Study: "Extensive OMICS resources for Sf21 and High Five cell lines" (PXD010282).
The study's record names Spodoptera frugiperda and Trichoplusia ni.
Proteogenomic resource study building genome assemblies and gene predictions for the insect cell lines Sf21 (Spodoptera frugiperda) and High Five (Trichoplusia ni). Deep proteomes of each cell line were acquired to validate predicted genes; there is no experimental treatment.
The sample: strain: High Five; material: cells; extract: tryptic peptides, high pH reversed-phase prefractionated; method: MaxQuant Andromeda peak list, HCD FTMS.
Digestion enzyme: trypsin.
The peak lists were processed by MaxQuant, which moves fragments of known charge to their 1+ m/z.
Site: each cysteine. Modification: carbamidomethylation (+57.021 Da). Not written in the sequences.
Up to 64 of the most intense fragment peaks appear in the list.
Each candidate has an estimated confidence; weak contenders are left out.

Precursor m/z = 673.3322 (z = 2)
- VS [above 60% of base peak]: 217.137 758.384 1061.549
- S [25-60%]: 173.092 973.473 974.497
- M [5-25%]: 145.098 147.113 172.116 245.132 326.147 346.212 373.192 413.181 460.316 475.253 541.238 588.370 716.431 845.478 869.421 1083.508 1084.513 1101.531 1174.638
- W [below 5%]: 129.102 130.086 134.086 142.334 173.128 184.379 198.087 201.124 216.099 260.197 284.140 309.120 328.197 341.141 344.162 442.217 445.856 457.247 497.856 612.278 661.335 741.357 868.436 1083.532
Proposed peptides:
1. MIQSQPWEQAK (0.99)
Mass error: +0.2 ppm; Share of listed intensity explained: 57%; Organism: Trichoplusia ni
Identified fragments: y1-18 = 129.102; y1-17 = 130.086; y1 = 147.113; QS-18 internal = 198.087; y2-17 = 201.124; QS internal = 216.099; a2 = 217.137; b2 = 245.132; PW internal = 284.140; y3-18 = 328.197; y3 = 346.212; b3 = 373.192; PWE internal = 413.181; b4-18 = 442.217; y4-18 = 457.247; y4 = 475.253; QPWE internal = 541.238; PWEQA internal = 612.278; y5 = 661.335; y6-17 = 741.357; y6 = 758.384; y7-18 = 868.436; y7-17 = 869.421; y8 = 973.473; y9-18 = 1083.532; y9-17 = 1084.513; y9 = 1101.531